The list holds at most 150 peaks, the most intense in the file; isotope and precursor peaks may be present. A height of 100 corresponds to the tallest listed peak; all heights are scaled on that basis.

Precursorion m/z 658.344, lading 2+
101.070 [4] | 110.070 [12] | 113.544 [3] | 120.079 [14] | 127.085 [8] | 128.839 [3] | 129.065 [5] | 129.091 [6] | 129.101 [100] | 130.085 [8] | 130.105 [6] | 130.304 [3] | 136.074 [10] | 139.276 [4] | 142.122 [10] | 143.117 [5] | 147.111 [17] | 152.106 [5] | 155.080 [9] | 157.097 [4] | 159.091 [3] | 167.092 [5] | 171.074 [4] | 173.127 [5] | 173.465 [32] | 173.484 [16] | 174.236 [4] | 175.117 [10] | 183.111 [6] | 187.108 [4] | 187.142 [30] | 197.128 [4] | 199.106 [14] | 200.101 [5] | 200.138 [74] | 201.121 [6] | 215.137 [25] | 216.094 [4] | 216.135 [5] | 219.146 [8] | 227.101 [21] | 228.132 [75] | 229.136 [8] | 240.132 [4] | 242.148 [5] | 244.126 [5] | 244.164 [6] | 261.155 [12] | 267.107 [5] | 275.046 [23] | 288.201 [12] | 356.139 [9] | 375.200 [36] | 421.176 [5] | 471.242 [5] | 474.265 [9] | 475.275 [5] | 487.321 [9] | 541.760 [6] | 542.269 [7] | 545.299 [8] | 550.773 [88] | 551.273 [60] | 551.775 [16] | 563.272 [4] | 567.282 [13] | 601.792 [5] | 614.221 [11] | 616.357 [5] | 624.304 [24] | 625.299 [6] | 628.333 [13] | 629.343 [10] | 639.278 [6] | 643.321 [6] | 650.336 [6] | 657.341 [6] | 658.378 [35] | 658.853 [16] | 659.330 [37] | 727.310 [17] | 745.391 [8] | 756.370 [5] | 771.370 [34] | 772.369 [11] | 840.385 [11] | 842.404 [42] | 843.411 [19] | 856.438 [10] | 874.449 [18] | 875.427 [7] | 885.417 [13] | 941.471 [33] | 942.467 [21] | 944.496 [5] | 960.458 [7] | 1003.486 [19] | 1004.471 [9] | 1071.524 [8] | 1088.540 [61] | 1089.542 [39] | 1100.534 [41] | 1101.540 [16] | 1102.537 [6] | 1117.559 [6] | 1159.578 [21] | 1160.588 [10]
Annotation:
129.101  a1
228.132  b2
200.138  a2
1088.540  y10
842.404  y8
1089.542  y10 iso1
375.200  b3
771.370  y7
941.471  y9
624.304  y6
942.467  y9 iso1
1159.578  y11
843.411  y8 iso1
147.111  y1
120.079  imm. F
567.282  y5
110.070  imm. H
772.369  y7 iso1
1160.588  y11 iso1
155.080  int GP
474.265  b4
127.085  int GP-CO
229.136  b2 iso1
130.085  y1-NH3
545.299  b5
1071.524  y10-NH3
130.105  a1 iso1
267.107  int HE
421.176  int GPHE
471.242  y9(2+)
187.108  y2-NH3
157.097  b1
Matches:
#1 [Carbamidomethyl]-VAFVAFGPHEGK | medium, 80%
Precursor neutral mass: 1314.673 Da

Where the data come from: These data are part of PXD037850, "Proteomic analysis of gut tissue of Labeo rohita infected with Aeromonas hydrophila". Sample source (organism): Labeo rohita. Experimental condition: material: intestine tissue; treatment: vehicle (PBS injection); time: 48 hours post infection. Digestion enzyme: trypsin. Fragmentation: HCD; instrument: Orbitrap Fusion.